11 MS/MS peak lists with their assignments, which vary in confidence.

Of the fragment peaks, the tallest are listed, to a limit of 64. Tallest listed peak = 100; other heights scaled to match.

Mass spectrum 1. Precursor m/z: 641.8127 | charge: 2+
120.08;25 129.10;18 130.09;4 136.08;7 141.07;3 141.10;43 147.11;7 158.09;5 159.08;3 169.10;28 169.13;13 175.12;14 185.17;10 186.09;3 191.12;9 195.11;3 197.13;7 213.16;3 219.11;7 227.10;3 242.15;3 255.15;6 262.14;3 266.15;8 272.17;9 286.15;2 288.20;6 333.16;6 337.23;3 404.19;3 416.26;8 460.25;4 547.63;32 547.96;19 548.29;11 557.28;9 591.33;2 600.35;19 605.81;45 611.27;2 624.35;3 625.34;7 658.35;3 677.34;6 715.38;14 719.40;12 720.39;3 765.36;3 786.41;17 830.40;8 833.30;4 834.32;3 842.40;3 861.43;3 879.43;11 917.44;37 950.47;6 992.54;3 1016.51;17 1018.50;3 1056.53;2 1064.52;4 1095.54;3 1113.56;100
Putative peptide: FANAC[Carbamidomethyl]GAIT[Formyl]TTK (15%); or FANAC[Carbamidomethyl]GAITT[Formyl]TK (15%); or FANAC[Carbamidomethyl]GAITTT[Formyl]K (15%)
Fragment matches (best match): 120.08: immonium F; 129.10: y1-H2O; 719.40: y7; 879.43: y8; 191.12: a2; 147.11: y1; 219.11: b2; 950.47: y9; 333.16: b3; 130.09: y1-NH3; 1064.52: y10; 460.25: y4-H2O; 861.43: y8-H2O; 404.19: b4; 591.33: y5

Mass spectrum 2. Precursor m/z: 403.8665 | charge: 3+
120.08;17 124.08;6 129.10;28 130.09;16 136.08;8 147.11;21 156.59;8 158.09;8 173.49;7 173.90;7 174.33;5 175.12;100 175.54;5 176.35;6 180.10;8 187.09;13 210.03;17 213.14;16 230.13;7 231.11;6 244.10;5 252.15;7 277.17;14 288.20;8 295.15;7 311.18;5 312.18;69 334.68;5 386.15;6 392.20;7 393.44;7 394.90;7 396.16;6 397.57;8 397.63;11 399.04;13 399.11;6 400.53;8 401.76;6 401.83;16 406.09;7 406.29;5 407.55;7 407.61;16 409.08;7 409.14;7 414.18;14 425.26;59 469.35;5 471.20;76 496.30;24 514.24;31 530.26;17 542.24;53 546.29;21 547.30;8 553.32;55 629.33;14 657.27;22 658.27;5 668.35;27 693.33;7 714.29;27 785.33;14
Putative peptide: unidentified

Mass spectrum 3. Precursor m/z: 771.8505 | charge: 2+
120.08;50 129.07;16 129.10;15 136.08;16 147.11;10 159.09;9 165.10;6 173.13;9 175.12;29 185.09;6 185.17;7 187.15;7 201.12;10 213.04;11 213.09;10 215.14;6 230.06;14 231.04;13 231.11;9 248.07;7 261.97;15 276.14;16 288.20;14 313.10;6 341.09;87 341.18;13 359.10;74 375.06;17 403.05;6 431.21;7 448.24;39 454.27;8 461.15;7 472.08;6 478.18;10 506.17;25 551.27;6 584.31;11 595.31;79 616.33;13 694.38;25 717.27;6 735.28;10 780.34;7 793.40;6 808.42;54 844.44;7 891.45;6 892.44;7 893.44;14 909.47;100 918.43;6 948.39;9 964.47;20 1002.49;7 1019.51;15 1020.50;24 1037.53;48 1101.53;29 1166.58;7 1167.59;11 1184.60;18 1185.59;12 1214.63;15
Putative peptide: C[Pyro-carbamidomethyl]SQFQTNVFC[Carbamidomethyl]LR (75%)
Fragment matches: 909.47: y7; 341.09: b3-H2O; 595.31: y4; 359.10: b3; 808.42: y6; 120.08: immonium F; 1037.53: y8; 448.24: y3; 175.12: y1; 694.38: y5; 506.17: b4; 1020.50: y8-NH3; 1184.60: y9; 276.14: internal QF; 1019.51: y8-H2O; 288.20: y2; 231.04: b2; 213.04: b2-H2O; 478.18: a4; 735.28: b6; 948.39: b8; 431.21: y3-NH3; 892.44: y7-NH3; 1166.58: y9-H2O; 717.27: b6-H2O; 891.45: y7-H2O

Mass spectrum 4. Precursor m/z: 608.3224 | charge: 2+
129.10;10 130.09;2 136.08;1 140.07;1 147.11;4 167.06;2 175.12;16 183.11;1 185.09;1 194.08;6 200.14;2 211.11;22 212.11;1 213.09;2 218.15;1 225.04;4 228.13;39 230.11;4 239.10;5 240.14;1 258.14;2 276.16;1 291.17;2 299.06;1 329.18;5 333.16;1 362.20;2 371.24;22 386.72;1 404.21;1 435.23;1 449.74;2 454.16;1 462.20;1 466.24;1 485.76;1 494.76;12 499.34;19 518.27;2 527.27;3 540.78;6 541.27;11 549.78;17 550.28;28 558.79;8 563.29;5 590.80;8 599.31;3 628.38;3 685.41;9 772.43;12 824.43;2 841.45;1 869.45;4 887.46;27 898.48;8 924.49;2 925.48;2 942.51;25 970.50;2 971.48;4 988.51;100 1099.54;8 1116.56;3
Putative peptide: VQTS[Formyl]SGEKPVR (90%)
Modifications: formylation on S4
Chemical formula: C50H86N16O19
Share of listed intensity explained: 74%
Fragment matches: 988.51: y9; 228.13: b2; 550.28: y10-NH3^2; 887.46: y8; 211.11: b2-NH3; 371.24: y3; 499.34: y4; 549.78: y10-H2O^2; 175.12: y1; 494.76: y9^2; 772.43: y7; 685.41: y6; 1099.54: y10-NH3; 558.79: y10^2; 329.18: b3; 869.45: y8-H2O; 230.11: internal QT; 971.48: y9-NH3; 599.31: p-H2O^2; 628.38: y5; 200.14: a2; 258.14: internal EK; 970.50: y9-H2O; 240.14: internal EK-H2O; 386.72: y7^2; 435.23: y8-H2O^2; 485.76: y9-H2O^2; 212.11: internal QT-H2O

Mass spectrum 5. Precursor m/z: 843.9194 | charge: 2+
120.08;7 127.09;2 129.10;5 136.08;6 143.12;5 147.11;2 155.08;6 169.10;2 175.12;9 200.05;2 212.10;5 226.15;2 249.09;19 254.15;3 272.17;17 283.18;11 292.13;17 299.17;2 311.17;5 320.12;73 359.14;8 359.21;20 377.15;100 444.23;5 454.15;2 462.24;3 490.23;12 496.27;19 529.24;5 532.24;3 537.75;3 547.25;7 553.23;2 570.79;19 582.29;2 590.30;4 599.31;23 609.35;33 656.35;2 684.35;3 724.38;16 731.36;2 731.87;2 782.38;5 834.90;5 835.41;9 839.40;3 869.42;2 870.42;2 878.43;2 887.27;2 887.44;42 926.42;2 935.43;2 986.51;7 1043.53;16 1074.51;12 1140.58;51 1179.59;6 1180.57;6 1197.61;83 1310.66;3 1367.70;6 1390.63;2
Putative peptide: [Formyl]-YGAGIGPGVYDIHSPR (90%)
Modifications: formylation on the N-terminus
Chemical formula: C76H111N21O23
Share of listed intensity explained: 88%
Fragment matches: 377.15: b4; 1197.61: y11; 320.12: b3; 1140.58: y10; 887.44: y7; 609.35: y5; 599.31: y11^2; 359.21: y3; 249.09: b2; 496.27: y4; 570.79: y10^2; 292.13: a3; 272.17: y2; 1043.53: y9; 724.38: y6; 490.23: b5; 835.41: p-NH3^2; 175.12: y1; 359.14: b4-H2O; 547.25: b6; 986.51: y8; 136.08: immonium Y; 1180.57: y11-NH3; 1367.70: y13; 155.08: internal GP; 1179.59: y11-H2O; 311.17: internal GPGV; 529.24: b6-H2O; 212.10: internal GPG; 782.38: b9-H2O; 590.30: y11-H2O^2; 254.15: internal PGV; 462.24: a5; 532.24: internal PGVYD; 870.42: y7-NH3; 127.09: internal GP-CO; 299.17: internal GAGI

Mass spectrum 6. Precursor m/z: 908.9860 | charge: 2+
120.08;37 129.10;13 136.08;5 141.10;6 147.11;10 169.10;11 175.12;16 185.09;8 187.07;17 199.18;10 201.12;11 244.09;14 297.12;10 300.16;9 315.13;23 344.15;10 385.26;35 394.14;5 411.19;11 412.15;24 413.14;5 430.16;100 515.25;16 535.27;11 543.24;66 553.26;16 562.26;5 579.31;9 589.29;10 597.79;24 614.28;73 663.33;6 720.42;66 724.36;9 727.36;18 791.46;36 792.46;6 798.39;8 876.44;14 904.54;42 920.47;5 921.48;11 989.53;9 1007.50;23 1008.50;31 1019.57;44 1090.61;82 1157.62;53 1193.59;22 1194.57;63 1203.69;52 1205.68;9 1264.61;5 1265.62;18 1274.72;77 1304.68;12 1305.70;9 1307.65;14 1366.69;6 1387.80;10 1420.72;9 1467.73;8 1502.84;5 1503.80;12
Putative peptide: S[Formyl]AQDIALADLAPTHPIR (70%); or [Formyl]-SAQDIALADLAPTHPIR (20%)
Fragment matches (best match): 430.16: b4; 1090.61: y10; 1274.72: y12; 614.28: b6; 720.42: y6; 543.24: b5; 1203.69: y11; 1019.57: y9; 904.54: y8; 385.26: y3; 1008.50: b10-H2O; 412.15: b4-H2O; 315.13: b3; 727.36: b7; 187.07: b2; 175.12: y1; 515.25: a5; 244.09: internal QD; 169.10: internal AP; 1387.80: y13; 297.12: b3-H2O; 300.16: internal DIA; 141.10: internal AP-CO; 1502.84: y14; 413.14: b4-NH3

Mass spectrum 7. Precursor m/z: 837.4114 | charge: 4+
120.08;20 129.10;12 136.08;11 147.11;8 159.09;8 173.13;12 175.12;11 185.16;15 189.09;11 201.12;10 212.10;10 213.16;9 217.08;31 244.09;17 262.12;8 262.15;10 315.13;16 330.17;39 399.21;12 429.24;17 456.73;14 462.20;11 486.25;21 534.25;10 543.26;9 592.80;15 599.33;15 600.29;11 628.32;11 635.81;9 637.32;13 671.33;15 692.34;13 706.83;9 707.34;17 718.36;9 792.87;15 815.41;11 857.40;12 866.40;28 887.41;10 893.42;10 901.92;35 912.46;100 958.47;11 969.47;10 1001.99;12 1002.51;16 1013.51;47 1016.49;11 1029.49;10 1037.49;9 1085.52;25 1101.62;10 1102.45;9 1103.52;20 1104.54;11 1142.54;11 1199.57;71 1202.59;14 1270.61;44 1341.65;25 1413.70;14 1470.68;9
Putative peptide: SELVQDKESSVAASIAFNEAAGETPSELSHSR (99%)
Modifications: none
Chemical formula: C140H224N40O55
Share of listed intensity explained: 85%
Fragment matches: 912.46: y8; 1199.57: y11; 1013.51: y9; 1270.61: y12; 330.17: b3; 901.92: y17^2; 217.08: b2; 866.40: y16^2; 1085.52: b10-H2O; 1341.65: y13; 486.25: y4; 120.08: immonium F; 1103.52: b10; 429.24: b4; 707.34: b14-H2O^2; 244.09: internal QD; 315.13: internal NEA; 185.16: internal LV-CO; 792.87: y15^2; 592.80: b11-H2O^2; 671.33: y13^2; 599.33: y5; 1202.59: b11; 1413.70: b14-H2O; 456.73: y8^2; 637.32: b12^2; 857.40: y16-H2O^2; 1001.99: y19^2; 173.13: internal SI-CO; 399.21: y3; 462.20: internal AFNE; 628.32: b12-H2O^2; 600.29: y11^2; 175.12: y1; 958.47: y18^2; 1142.54: y10; 189.09: a2; 1016.49: b9; 815.41: y7; 262.15: y2; 893.42: y17-NH3^2; 201.12: internal SI; 213.16: internal LV; 1470.68: y14; 543.26: b10-H2O^2; 635.81: y12^2; 1037.49: y20^2; 262.12: internal FN

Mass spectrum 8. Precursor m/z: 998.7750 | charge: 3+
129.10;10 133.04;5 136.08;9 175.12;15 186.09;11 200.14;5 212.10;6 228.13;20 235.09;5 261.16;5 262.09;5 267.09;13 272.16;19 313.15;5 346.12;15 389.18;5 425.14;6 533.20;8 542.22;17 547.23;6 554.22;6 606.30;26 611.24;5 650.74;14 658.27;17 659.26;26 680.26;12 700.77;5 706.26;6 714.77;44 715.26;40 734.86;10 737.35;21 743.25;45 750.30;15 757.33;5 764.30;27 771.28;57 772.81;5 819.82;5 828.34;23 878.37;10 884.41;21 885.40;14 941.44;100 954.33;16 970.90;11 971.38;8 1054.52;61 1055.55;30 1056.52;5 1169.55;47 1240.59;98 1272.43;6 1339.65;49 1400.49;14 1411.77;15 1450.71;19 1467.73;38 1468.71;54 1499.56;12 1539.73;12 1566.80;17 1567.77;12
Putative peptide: M[Oxidation]HWT[Dehydrated]GC[Carbamidomethyl]PNTC[Carbamidomethyl]GQVQVADIGFMGC[Carbamidomethyl]LTR (60%); or MHW[Oxidation]T[Dehydrated]GC[Carbamidomethyl]PNTC[Carbamidomethyl]GQVQVADIGFMGC[Carbamidomethyl]LTR (5%)
Fragment matches (best match): 941.44: y8; 1240.59: y11; 1054.52: y9; 771.28: b6; 1339.65: y12; 1169.55: y10; 714.77: b12^2; 1467.73: y13; 764.30: b13^2; 606.30: y5; 828.34: b14^2; 737.35: y6; 884.41: y7; 228.13: internal QV; 1450.71: y13-NH3; 1566.80: y14; 658.27: internal PNTC[Carbamidomethyl]GQ; 542.22: b9^2; 346.12: internal C[Carbamidomethyl]GQ; 175.12: y1; 650.74: b11^2; 267.09: b2-H2O; 186.09: internal GQ; 970.90: b17^2; 533.20: b9-H2O^2; 554.22: b4; 706.26: b12-NH3^2; 212.10: internal PN; 262.09: internal TC[Carbamidomethyl]; 200.14: internal QV-CO; 313.15: internal PNT; 133.04: immonium C(cam); 611.24: b5; 819.82: b14-NH3^2

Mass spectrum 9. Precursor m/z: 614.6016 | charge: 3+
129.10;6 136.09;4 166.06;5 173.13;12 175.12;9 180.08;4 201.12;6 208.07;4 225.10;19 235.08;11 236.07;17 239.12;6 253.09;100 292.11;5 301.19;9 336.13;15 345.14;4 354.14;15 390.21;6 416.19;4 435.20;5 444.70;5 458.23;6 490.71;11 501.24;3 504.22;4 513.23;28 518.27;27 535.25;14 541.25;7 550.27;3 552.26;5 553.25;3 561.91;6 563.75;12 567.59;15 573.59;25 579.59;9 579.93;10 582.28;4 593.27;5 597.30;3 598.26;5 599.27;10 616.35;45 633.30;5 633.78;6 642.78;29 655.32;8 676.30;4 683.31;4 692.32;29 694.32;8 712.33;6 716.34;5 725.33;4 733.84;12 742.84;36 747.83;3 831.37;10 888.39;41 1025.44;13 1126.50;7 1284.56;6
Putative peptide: no confident match

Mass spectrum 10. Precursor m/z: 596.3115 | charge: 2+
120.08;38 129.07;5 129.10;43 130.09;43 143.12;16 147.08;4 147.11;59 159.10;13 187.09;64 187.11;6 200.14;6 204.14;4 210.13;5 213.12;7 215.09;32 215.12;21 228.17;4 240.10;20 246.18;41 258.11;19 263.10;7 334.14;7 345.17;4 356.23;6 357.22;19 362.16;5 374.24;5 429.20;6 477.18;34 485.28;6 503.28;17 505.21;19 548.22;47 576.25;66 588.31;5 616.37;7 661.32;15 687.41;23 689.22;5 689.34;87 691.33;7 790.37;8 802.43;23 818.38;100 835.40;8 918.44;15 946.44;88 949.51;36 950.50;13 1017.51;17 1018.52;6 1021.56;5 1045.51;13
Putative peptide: unknown

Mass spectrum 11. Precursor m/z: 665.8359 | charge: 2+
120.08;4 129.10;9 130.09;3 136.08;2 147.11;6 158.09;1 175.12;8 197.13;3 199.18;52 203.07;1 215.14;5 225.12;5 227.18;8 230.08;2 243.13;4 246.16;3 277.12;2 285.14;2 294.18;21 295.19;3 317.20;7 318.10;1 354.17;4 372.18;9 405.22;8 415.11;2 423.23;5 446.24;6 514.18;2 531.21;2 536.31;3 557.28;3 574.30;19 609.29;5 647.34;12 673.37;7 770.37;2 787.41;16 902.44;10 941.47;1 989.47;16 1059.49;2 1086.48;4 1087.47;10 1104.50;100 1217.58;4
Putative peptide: IIN[Deamidated]SDNVQEAAR (99%)
Modifications: deamidation on N3
Chemical formula: C54H91N17O22
Share of listed intensity explained: 69%
Fragment matches: 1104.50: y10; 199.18: a2; 574.30: y5; 787.41: y7; 989.47: y9; 1087.47: y10-NH3; 902.44: y8; 227.18: b2; 175.12: y1; 673.37: y6; 317.20: y3; 446.24: y4; 609.29: y11^2; 1217.58: y11; 1086.48: y10-H2O; 246.16: y2; 203.07: internal N[Deamidated]S; 158.09: y1-NH3; 318.10: internal N[Deamidated]SD

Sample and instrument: Sample source (organism): Arabidopsis thaliana. Enzyme: trypsin. Measured on Q Exactive.